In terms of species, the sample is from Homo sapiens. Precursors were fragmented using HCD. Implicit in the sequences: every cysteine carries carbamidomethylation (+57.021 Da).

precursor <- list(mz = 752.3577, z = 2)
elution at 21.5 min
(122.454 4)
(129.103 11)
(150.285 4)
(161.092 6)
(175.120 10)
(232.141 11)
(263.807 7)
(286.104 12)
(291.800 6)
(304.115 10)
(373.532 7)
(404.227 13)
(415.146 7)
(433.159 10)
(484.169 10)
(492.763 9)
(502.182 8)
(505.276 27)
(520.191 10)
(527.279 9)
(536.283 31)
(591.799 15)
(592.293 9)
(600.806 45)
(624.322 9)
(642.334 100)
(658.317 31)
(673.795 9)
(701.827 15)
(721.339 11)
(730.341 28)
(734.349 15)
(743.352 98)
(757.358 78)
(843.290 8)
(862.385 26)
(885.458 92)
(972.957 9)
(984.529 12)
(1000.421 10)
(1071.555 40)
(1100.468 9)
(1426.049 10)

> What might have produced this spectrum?
TSDESVKDHTTAGR (0.99)

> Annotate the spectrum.
161.09 is a2, 175.12 is y1, 232.14 is y2, 286.10 is b3-18, 304.12 is b3, 404.23 is y4, 415.15 is b4-18, 433.16 is b4, 492.76 is y9^2, 502.18 is b5-18, 505.28 is y5, 520.19 is b5, 527.28 is y10-18^2, 536.28 is y10^2, 591.80 is y11-18^2, 592.29 is y11-17^2, 600.81 is y11^2, 624.32 is y6-18, 642.33 is y6, 658.32 is y12^2, 701.83 is y13^2, 743.35 is precursor-18^2, 757.36 is y7, 862.39 is b8, 885.46 is y8, 984.53 is y9, 1071.56 is y10

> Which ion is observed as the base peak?
The ion at m/z 642.334 is y6, corresponding to the last 6 residues (HTTAGR), charge 1+.

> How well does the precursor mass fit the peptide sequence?
The calculated value is m/z 752.3553, and the resulting error is +3.1 ppm.

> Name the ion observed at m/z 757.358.
The ion y7 accounts for m/z 757.358: the last 7 residues (DHTTAGR), charge 1+.

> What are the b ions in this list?
b3, b4, b5 and b8.